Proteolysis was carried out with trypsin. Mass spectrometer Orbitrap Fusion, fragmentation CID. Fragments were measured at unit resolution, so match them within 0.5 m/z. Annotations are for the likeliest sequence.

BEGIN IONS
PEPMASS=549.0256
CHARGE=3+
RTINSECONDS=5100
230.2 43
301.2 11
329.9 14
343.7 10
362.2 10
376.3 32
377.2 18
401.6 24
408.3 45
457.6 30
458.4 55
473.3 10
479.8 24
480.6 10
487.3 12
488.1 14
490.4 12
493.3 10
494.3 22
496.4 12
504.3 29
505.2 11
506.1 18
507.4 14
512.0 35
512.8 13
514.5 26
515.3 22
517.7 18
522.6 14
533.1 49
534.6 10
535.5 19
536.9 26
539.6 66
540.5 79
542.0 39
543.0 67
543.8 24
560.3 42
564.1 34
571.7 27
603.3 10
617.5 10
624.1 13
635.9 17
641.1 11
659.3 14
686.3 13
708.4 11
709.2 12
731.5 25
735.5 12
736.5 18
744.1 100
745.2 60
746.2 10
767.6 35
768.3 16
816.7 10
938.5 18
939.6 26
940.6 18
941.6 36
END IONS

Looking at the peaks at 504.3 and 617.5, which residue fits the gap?
A difference of 113.2 is observed; it matches leucine or isoleucine (L/I), residue mass 113.1.

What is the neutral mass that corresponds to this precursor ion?
1644.055 Da, found by subtracting 1.00728 from the m/z and multiplying the difference by 3.

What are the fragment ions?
[(301.2, "a1"), (376.3, "y1"), (408.3, "b3^2"), (457.6, "b4^2"), (487.3, "y2-NH3"), (504.3, "y2"), (505.2, "y2+i"), (543.0, "precursor-H2O^3"), (571.7, "b6^2"), (617.5, "y3"), (731.5, "y4")]

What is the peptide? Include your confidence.
[TMT6plex]-VK[TMT6plex]EVNLQK[TMT6plex] 99%